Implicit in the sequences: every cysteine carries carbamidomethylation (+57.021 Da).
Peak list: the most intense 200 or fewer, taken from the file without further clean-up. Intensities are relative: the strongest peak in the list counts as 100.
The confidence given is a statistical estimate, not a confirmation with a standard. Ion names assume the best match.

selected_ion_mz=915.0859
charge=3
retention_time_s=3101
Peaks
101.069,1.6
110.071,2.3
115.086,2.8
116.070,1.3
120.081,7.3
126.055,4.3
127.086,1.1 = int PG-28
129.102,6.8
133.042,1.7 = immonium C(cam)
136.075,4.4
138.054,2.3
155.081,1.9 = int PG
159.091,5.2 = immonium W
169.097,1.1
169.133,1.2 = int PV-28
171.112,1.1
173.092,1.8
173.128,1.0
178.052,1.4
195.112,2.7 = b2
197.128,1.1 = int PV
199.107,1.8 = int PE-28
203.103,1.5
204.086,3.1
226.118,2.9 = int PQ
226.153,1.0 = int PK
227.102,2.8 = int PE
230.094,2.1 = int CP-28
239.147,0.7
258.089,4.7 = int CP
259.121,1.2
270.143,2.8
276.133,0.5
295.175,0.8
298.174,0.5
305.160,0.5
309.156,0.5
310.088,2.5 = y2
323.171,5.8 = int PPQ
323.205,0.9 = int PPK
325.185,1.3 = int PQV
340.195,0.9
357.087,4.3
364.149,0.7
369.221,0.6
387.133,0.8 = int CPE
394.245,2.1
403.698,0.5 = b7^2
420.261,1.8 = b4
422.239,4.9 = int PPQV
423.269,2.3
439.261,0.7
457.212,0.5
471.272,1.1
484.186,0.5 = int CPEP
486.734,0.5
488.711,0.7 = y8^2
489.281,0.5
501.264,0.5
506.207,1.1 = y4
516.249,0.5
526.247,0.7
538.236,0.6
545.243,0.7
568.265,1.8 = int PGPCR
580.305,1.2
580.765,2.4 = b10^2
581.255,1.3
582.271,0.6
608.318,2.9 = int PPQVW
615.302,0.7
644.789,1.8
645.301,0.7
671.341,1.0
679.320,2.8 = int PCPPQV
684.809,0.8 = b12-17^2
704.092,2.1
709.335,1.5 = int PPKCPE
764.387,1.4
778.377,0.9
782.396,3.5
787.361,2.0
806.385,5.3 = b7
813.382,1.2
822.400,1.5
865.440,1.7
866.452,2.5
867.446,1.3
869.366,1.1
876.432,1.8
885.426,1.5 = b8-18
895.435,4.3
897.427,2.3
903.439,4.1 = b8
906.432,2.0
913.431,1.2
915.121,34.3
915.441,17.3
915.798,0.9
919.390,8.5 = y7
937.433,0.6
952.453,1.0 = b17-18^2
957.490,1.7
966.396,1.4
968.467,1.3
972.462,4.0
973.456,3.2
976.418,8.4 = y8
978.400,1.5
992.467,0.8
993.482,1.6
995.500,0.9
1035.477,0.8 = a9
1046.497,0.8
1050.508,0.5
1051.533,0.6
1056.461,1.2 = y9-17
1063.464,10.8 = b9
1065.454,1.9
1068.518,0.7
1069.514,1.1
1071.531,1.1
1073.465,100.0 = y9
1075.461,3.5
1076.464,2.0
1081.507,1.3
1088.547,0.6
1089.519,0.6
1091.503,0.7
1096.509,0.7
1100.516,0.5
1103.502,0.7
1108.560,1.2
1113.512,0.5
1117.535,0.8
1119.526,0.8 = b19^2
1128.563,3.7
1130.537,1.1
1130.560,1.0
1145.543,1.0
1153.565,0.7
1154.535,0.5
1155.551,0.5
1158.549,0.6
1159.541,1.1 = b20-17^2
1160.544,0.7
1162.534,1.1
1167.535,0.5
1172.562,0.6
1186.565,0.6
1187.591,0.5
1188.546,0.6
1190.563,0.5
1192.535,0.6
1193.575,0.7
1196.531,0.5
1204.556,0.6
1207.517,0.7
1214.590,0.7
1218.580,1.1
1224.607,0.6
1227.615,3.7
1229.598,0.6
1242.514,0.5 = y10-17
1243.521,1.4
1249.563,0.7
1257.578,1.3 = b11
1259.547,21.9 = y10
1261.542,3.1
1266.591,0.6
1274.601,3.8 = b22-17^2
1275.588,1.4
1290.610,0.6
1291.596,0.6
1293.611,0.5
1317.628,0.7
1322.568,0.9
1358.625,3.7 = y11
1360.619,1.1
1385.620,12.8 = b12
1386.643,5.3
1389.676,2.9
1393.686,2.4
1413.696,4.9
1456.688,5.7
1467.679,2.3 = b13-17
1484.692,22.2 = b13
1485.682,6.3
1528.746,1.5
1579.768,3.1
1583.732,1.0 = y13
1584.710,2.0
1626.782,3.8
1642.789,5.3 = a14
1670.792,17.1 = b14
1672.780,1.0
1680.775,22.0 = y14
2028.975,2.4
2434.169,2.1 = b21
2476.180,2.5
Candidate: PPPKCPEPCPPQVWPGPCRPVMC
Confidence: 0.99
Close rivals: none found
Molecular formula: C120H183N33O31S5
Monoisotopic mass: 2742.2361 Da
Mass error: -0.1 ppm
Backbone bonds with an ion: 14 of 22
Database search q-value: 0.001
Source protein: Small proline-rich protein 2A1 (Sprr2a1, Q9CQK8)
Location: 19-41
Measured neutral mass: 2742.236 Da

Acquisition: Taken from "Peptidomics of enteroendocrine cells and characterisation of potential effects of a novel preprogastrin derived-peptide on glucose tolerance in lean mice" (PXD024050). Organism of origin: Mus musculus. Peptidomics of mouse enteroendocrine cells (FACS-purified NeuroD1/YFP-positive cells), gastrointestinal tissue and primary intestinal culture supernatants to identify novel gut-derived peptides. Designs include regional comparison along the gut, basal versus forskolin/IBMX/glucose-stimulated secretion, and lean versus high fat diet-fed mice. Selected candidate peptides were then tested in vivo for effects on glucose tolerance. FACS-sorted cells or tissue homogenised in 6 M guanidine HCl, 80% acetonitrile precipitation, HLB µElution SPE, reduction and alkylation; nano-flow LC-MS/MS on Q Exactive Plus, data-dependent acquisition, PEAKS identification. Was there a digestion step? No, the peptides were measured without protease treatment.